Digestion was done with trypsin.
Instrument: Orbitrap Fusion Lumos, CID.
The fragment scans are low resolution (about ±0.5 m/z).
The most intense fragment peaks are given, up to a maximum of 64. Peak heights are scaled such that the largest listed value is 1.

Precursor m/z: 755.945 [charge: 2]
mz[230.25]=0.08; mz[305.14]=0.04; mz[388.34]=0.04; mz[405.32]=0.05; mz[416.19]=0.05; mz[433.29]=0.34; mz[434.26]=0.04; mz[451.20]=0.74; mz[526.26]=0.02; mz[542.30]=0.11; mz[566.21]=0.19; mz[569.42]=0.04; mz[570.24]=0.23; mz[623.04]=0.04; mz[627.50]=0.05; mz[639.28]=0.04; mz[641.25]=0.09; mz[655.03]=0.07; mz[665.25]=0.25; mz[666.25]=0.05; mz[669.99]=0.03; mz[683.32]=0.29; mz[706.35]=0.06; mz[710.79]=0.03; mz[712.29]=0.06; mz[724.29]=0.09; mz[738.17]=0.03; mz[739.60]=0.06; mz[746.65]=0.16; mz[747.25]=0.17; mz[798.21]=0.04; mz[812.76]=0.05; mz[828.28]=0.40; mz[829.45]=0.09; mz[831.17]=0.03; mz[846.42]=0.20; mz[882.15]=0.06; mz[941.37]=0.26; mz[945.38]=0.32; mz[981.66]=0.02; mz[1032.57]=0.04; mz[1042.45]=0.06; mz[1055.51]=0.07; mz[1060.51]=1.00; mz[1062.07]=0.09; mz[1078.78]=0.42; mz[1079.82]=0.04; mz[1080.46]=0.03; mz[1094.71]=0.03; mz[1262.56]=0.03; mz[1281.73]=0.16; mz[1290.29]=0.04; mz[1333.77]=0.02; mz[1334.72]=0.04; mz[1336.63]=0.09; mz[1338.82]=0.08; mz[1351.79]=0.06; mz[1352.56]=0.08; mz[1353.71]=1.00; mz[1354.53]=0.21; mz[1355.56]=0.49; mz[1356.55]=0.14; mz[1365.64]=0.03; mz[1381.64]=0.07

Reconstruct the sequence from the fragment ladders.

From precursor m/z 755.945 and charge 2+, the neutral mass comes to 1509.875 Da.

y series, C-terminal residue first, counted from water plus a proton (19.018):
y1 451.20: +432.18 = K(+304.21)
y2 566.21: +115.01 = D
y4 828.28: +262.07 = maybe D + F, or D + M(+15.99), or M + M, or V + Y; order not shown
y5 941.37: +113.09 = L/I
y6 1078.78: +137.41 = H
Gap between the last y ion and the whole peptide (MH+): 432.10 = Q with the terminal +304.21

Here is the b series, read from the N-terminus and starting from a proton (1.007):
b2 570.24: +569.23 = maybe H + Q, after taking off the terminal +304.21; order not shown
b3 683.32: +113.08 = L/I
b4 846.42: +163.10 = Y
b5 945.38: +98.96 = V
b6 1060.51: +115.13 = D
From the final b ion to the whole peptide (MH+ minus water): 432.36 = K(+304.21)

The matching sequence is [TMTpro]-QHLYVDK[TMTpro], which has a calculated mass of 1509.880 Da. These steps cannot tell L from I.

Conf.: near certain, 99%
Peak labels: 451.20 -> y1 +K[TMTpro], 566.21 -> y2 +D, 828.28 -> y4 +YV, 941.37 -> y5 +L, 1078.78 -> y6 +H, 570.24 -> b2 +[TMTpro]-QH, 683.32 -> b3 +L, 846.42 -> b4 +Y, 945.38 -> b5 +V, 1060.51 -> b6 +D, 1042.45 -> b6-H2O, 405.32 -> a1, 542.30 -> a2, 1032.57 -> a6, 433.29 -> b1 or y1-H2O, 665.25 -> y3 or b3-H2O, 746.65 -> p-H2O++, 1079.82 -> y6 M+1